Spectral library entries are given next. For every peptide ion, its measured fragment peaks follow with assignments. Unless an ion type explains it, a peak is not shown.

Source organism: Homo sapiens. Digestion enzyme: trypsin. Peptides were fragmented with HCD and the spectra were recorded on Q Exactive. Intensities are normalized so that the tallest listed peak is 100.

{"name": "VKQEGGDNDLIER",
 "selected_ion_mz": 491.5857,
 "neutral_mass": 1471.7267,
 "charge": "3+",
 "MZ": [175.119, 228.171, 230.076, 304.162, 386.203, 400.220, 417.247, 463.700, 530.330, 645.355, 687.339, 714.340, 759.403, 926.382, 943.402],
 "RelativeIntensity": [49, 12, 9, 52, 5, 6, 100, 5, 37, 19, 9, 10, 7, 6, 22],
 "ion": ["y1", "b2", "internal-DN", "y2", "internal-KQE", "y3-NH3", "y3", "b9-NH3^2+", "y4", "y5", "y12^2+", "b7", "y6", "b9-NH3", "b9"]}
Probability correct: 0.99

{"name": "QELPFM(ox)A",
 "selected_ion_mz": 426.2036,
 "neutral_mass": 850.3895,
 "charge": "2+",
 "MZ": [120.081, 173.092, 211.145, 217.134, 219.078, 230.114, 237.090, 240.097, 241.082, 245.127, 258.109, 320.161, 353.182, 354.167, 358.212, 371.193, 384.157, 392.166, 417.214, 450.233, 451.221, 468.248, 481.211, 530.299, 587.316, 597.304, 615.314, 698.353],
 "RelativeIntensity": [81, 64, 12, 46, 8, 13, 61, 30, 24, 17, 53, 22, 48, 16, 9, 100, 10, 25, 87, 27, 32, 38, 16, 19, 13, 81, 67, 10],
 "ion": ["Imm-F", "y2-CH4SO", "internal-LP", "internal-PF-CO", "y2-H2O", "a2", "y2", "b2-H2O", "b2-NH3", "internal-PF", "b2", "y3-CH4SO", "b3-H2O", "b3-NH3", "internal-LPF", "b3", "y3", "internal-PFM(ox)", "y4-CH4SO", "b4-H2O", "b4-NH3", "b4", "y4", "y5-CH4SO", "a5", "b5-H2O", "b5", "b6-CH4SO"]}
Probability correct: 0.95

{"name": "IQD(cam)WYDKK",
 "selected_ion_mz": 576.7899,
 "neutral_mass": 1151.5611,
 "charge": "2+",
 "MZ": [129.102, 130.088, 136.075, 147.113, 225.123, 242.149, 275.207, 390.234, 414.200, 511.239, 511.737, 520.248, 553.295, 739.375, 911.427, 1022.453, 1039.491],
 "RelativeIntensity": [55, 10, 30, 39, 19, 46, 68, 22, 23, 34, 59, 23, 22, 33, 100, 24, 18],
 "ion": ["y1-H2O", "y1-NH3", "Imm-Y", "y1", "b2-NH3", "b2", "y2", "y3", "b3", "y7-H2O^2+", "y7-NH3^2+", "y7^2+", "y4", "y5", "y6", "y7-NH3", "y7"]}
Probability correct: 0.90

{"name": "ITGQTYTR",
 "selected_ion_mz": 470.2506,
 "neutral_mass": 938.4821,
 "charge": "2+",
 "MZ": [136.076, 159.077, 175.119, 186.087, 187.144, 197.128, 215.139, 244.166, 259.140, 276.166, 287.137, 325.663, 439.233, 540.279, 651.314, 668.338, 707.342, 708.335, 725.358, 826.404],
 "RelativeIntensity": [12, 5, 18, 5, 43, 5, 24, 9, 5, 5, 5, 4, 10, 27, 4, 7, 4, 6, 100, 87],
 "ion": ["Imm-Y", "internal-TG", "y1", "internal-GQ", "a2", "b2-H2O", "b2", "a3", "y2-NH3", "y2", "internal-TGQ", "y5-H2O^2+", "y3", "y4", "y5-NH3", "y5", "y6-H2O", "y6-NH3", "y6", "y7"]}
Probability correct: 0.99